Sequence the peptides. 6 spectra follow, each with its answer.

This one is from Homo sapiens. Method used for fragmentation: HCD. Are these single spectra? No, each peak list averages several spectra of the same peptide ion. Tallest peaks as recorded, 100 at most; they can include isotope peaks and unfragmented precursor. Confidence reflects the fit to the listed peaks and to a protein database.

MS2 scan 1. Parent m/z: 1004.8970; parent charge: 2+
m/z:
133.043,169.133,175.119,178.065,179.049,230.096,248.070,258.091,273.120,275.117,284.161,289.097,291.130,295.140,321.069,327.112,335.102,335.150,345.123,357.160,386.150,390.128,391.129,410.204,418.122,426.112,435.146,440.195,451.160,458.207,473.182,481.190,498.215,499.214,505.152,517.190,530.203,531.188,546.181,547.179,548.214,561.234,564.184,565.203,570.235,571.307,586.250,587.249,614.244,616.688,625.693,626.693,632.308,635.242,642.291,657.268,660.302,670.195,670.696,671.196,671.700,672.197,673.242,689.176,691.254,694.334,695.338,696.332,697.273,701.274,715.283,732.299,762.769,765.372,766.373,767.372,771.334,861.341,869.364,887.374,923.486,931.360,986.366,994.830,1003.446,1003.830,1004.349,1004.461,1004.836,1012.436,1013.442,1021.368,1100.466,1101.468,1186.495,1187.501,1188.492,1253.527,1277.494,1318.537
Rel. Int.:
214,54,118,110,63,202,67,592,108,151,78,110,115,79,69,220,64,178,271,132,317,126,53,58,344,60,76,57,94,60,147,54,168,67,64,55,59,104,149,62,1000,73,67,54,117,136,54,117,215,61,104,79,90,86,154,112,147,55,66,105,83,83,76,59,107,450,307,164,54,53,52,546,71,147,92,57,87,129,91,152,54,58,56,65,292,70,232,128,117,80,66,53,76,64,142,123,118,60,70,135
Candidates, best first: {"VSSPC[+57.0215]C[+57.0215]PVTC[+57.0215]EPSPC[+57.0215]QSG": "99%"}
Mods: carbamidomethylation on C5, carbamidomethylation on C6, carbamidomethylation on C10 and carbamidomethylation on C15 | Share of listed intensity explained: 42% | Order taken from the database: V1-C6, P7-V8, Q16-G18
Interpreted peaks:
mz,ion
133.043,Imm-C(cam)
273.120,y3-18
291.130,y3
327.112,int. SPC[+57.0215]-18
345.123,int. SPC[+57.0215]
357.160,int. C[+57.0215]PV
386.150,int. PC[+57.0215]Q
391.129,int. TC[+57.0215]E
418.122,int. PC[+57.0215]C[+57.0215]
451.160,y4
458.207,int. C[+57.0215]PVT
473.182,int. SPC[+57.0215]Q
505.152,int. SPC[+57.0215]C[+57.0215]
517.190,int. C[+57.0215]C[+57.0215]PV
530.203,y5-18
531.188,y5-17
548.214,y5
570.235,int. PSPC[+57.0215]Q
587.249,int. PVTC[+57.0215]E
614.244,int. PC[+57.0215]C[+57.0215]PV
635.242,y6
657.268,int. PSPC[+57.0215]QS
673.242,b6-18
691.254,b6
715.283,int. PC[+57.0215]C[+57.0215]PVT
732.299,y7
861.341,y8
869.364,b8-18
887.374,b8
1021.368,y9
1277.494,b11
1318.537,y12

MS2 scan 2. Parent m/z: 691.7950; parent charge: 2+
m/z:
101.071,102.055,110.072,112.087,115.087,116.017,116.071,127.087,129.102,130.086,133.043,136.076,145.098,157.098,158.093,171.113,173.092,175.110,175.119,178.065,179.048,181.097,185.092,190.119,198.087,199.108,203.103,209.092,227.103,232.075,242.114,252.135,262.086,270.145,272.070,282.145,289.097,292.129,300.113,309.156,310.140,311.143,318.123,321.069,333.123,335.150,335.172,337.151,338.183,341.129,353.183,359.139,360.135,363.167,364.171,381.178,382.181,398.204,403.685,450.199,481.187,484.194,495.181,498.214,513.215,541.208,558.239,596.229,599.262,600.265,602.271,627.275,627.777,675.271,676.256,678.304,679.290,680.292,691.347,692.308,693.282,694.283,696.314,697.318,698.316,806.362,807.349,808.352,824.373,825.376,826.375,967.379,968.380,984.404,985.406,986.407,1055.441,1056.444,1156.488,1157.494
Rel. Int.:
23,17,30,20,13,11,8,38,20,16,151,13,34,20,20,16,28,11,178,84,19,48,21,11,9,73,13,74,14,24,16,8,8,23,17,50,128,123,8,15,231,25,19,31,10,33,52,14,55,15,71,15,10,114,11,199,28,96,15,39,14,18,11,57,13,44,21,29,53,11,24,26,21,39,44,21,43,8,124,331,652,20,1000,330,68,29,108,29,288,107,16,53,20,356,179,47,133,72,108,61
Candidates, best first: {"EPTAC[+57.0215]QPTC[+57.0215]YR": "99%"}
Mods: carbamidomethylation on C5 and carbamidomethylation on C9 | Share of listed intensity explained: 67% | Order taken from the database: none
Interpreted peaks:
mz,ion
101.071,Imm-Q
102.055,a1
112.087,Imm-R-17
133.043,Imm-C(cam)
136.076,Imm-Y
145.098,int. TA-28
158.093,y1-17
173.092,int. TA
175.119,y1
199.108,a2
209.092,b2-18
227.103,b2
232.075,int. AC[+57.0215]
252.135,int. PTA-18
262.086,int. TC[+57.0215]
270.145,int. PTA
289.097,int. C[+57.0215]Q
310.140,b3-18
311.143,b3-18 iso1
333.123,int. TAC[+57.0215]
338.183,y2
341.129,int. PTC[+57.0215]-18
359.139,int. PTC[+57.0215]
360.135,int. AC[+57.0215]Q
381.178,b4-18
382.181,b4-18 iso1
403.685,y6-18^2
481.187,y3-17
484.194,y7-17^2
498.214,y3
541.208,b5-18
558.239,int. PTAC[+57.0215]Q
599.262,y4
600.265,y4 iso1
627.275,y10^2
627.777,y10^2 iso1
678.304,y5-18
679.290,y5-17
680.292,y5-17 iso1
696.314,y5
697.318,y5 iso1
698.316,y5 iso2
806.362,y6-18
807.349,y6-17
808.352,y6-17 iso1
824.373,y6
825.376,y6 iso1
826.375,y6 iso2
967.379,y7-17
968.380,y7-17 iso1
984.404,y7
985.406,y7 iso1
986.407,y7 iso2
1055.441,y8
1056.444,y8 iso1
1156.488,y9
1157.494,y9 iso1

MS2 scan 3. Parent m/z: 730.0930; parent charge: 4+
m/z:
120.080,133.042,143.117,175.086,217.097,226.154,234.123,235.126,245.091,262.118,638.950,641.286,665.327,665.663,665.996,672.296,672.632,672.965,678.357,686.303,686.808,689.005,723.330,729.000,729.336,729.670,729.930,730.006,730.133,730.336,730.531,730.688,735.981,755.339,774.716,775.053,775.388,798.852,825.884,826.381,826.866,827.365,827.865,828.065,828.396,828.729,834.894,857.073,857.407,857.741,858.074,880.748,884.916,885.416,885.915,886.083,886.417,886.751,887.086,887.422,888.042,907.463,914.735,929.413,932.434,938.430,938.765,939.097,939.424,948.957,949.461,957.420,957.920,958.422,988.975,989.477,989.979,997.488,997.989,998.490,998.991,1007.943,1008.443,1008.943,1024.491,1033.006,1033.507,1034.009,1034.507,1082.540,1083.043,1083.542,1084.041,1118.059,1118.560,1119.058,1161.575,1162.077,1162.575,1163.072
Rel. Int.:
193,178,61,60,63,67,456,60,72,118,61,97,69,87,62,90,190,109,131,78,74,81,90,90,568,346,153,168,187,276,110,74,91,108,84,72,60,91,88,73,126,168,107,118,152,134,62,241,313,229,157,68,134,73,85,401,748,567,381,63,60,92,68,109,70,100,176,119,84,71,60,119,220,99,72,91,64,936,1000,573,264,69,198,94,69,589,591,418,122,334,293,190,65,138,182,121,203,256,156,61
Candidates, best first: {"NFSSC[+57.0215]SAVAPKTGNRC[+57.0215]C[+57.0215]ISAAPYRGVS": "99%"}
Mods: carbamidomethylation on C5, carbamidomethylation on C16 and carbamidomethylation on C17 | Share of listed intensity explained: 70% | Order taken from the database: N1-F2, T12-I18, S19-A21, P22-R24, G25-S27
Interpreted peaks:
mz,ion
120.080,Imm-F
133.042,Imm-C(cam)
226.154,int. PK
234.123,a2
235.126,a2 iso1
245.091,b2-17
262.118,b2
665.327,y18^3
665.663,y18^3 iso1
665.996,y18^3 iso2
678.357,y6
689.005,y19^3
774.716,y22^3
775.053,y22^3 iso1
775.388,y22^3 iso2
825.884,y15-17^2
826.381,y15-17^2 iso1
828.065,y23^3
828.396,y23^3 iso1
828.729,y23^3 iso2
857.073,y24^3
857.407,y24^3 iso1
857.741,y24^3 iso2
858.074,y24^3 iso3
884.916,y16^2
885.416,y16^2 iso1
885.915,y16^2 iso2
886.083,b24^3
886.417,b24^3 iso1
886.751,b24^3 iso2
887.086,b24^3 iso3
907.463,y9
948.957,y17^2
949.461,y17^2 iso1
988.975,y18-17^2
989.477,y18-17^2 iso1
989.979,y18-17^2 iso2
997.488,y18^2
997.989,y18^2 iso1
998.490,y18^2 iso2
998.991,y18^2 iso3
1024.491,y19-17^2
1033.006,y19^2
1033.507,y19^2 iso1
1034.009,y19^2 iso2
1034.507,y19^2 iso3
1082.540,y20^2
1083.043,y20^2 iso1
1083.542,y20^2 iso2
1084.041,y20^2 iso3
1118.059,y21^2
1118.560,y21^2 iso1
1119.058,y21^2 iso2
1161.575,y22^2
1162.077,y22^2 iso1
1162.575,y22^2 iso2
1163.072,y22^2 iso3

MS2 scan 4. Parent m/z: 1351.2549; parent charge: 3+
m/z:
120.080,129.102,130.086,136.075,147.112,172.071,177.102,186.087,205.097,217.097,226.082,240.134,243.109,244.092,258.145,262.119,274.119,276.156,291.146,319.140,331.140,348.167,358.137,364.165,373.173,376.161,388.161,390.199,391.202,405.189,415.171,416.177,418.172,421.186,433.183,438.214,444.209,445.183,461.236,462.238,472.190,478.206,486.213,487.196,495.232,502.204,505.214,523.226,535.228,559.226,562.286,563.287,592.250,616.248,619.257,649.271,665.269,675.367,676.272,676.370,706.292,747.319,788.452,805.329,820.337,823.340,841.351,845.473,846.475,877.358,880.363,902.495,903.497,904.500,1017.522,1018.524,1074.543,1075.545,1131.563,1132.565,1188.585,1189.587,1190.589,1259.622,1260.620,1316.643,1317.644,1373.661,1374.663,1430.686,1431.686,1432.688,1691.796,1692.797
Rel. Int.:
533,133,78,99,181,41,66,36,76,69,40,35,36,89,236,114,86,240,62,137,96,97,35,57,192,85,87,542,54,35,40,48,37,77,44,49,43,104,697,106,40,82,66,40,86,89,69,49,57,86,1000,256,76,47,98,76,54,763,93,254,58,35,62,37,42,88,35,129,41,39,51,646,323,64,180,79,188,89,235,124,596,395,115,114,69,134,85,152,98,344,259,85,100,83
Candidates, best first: {"SSSGGFGGGFGGGSGGGFGGGYGSGFGGFGGFGGGAGGGDGGILTANEK": "90%"}
Mods: none | Share of listed intensity explained: 83% | Order taken from the database: S1-F10, G11-F29, G30-F32
Interpreted peaks:
mz,ion
120.080,Imm-F
129.102,y1-18
130.086,y1-17
136.075,Imm-Y
147.112,y1
172.071,int. GGG
177.102,int. GF-28
186.087,int. AN
205.097,int. GF
243.109,int. GGGA
244.092,b3-18
258.145,y2-18
262.119,int. GGF
276.156,y2
319.140,int. GGFG
358.137,b5-18
373.173,y3-17
390.199,y3
391.202,y3 iso1
416.177,int. TANE
444.209,y4-17
461.236,y4
462.238,y4 iso1
562.286,y5
563.287,y5 iso1
675.367,y6
676.272,b9-18
676.370,y6 iso1
788.452,y7
823.340,b10-18
841.351,b10
845.473,y8
846.475,y8 iso1
880.363,b11-18
902.495,y9
903.497,y9 iso1
904.500,y9 iso2
1017.522,y10
1018.524,y10 iso1
1074.543,y11
1075.545,y11 iso1
1131.563,y12
1132.565,y12 iso1
1188.585,y13
1189.587,y13 iso1
1190.589,y13 iso2
1259.622,y14
1260.620,y14 iso1
1316.643,y15
1317.644,y15 iso1
1373.661,y16
1374.663,y16 iso1
1430.686,y17
1431.686,y17 iso1
1432.688,y17 iso2
1691.796,y20
1692.797,y20 iso1

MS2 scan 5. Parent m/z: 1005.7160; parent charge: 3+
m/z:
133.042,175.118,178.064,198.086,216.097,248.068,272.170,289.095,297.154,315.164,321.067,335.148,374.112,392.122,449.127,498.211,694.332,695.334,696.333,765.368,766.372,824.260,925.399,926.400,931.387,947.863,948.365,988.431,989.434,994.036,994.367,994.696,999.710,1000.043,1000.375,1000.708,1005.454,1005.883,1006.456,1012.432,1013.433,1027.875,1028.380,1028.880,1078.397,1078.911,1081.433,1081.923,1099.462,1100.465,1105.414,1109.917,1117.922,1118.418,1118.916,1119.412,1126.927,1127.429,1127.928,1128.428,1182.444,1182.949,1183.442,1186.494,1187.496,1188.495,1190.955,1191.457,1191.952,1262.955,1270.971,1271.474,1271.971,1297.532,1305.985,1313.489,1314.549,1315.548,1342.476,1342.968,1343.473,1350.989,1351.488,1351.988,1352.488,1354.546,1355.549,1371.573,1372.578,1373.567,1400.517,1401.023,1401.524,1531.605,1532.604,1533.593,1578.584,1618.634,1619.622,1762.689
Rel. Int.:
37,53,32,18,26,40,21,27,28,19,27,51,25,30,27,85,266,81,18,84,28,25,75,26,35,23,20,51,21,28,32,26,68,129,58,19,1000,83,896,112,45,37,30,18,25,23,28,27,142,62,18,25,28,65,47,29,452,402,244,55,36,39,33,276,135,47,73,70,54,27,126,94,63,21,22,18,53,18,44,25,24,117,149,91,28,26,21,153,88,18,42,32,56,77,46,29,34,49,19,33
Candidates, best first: {"QSVC[+57.0215]C[+57.0215]QPTC[+57.0215]C[+57.0215]RPTC[+57.0215]C[+57.0215]ETTC[+57.0215]C[+57.0215]HPR": "99%"}
Mods: carbamidomethylation on C4, carbamidomethylation on C5, carbamidomethylation on C9, carbamidomethylation on C10, carbamidomethylation on C14, carbamidomethylation on C15, carbamidomethylation on C19 and carbamidomethylation on C20 | Share of listed intensity explained: 41% | Order taken from the database: Q1-S2, C10-R11, P12-E16, T17-H21
Interpreted peaks:
mz,ion
133.042,Imm-C(cam)
175.118,y1
198.086,b2-18
216.097,b2
272.170,y2
297.154,b3-18
315.164,b3
449.127,int. C[+57.0215]C[+57.0215]Q
931.387,y7
947.863,y14^2
948.365,y14^2 iso1
999.710,precursor-18^3
1000.043,precursor-18^3 iso1
1000.375,precursor-18^3 iso2
1000.708,precursor-18^3 iso3
1027.875,y15^2
1028.380,y15^2 iso1
1028.880,y15^2 iso2
1078.397,y16^2
1078.911,y16^2 iso1
1117.922,y17-18^2
1118.418,y17-17^2
1118.916,y17-17^2 iso1
1119.412,y17-17^2 iso2
1126.927,y17^2
1127.429,y17^2 iso1
1127.928,y17^2 iso2
1128.428,y17^2 iso3
1182.444,y18-17^2
1182.949,y18-17^2 iso1
1183.442,y18-17^2 iso2
1190.955,y18^2
1191.457,y18^2 iso1
1191.952,y18^2 iso2
1270.971,y19^2
1271.474,y19^2 iso1
1271.971,y19^2 iso2
1342.476,y20-17^2
1342.968,y20-17^2 iso1
1343.473,y20-17^2 iso2
1350.989,y20^2
1351.488,y20^2 iso1
1351.988,y20^2 iso2
1352.488,y20^2 iso3
1400.517,y21^2
1401.023,y21^2 iso1
1401.524,y21^2 iso2
1578.584,y12

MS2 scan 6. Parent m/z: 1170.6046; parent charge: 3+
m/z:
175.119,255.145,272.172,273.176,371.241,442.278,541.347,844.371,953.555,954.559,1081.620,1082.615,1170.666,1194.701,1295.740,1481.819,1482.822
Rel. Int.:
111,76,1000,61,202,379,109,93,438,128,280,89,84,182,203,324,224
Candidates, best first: {"QSMC[+57.0215]KPITGTINDLNQQVWTLQGQNLVAVPR": "90%"}
Mods: carbamidomethylation on C4 | Share of listed intensity explained: 96% | Order taken from the database: Q1-V18, G23-L26
Interpreted peaks:
mz,ion
175.119,y1
255.145,y2-17
272.172,y2
273.176,y2 iso1
371.241,y3
442.278,y4
541.347,y5
953.555,y9
954.559,y9 iso1
1081.620,y10
1082.615,y10 iso1
1194.701,y11
1295.740,y12
1481.819,y13
1482.822,y13 iso1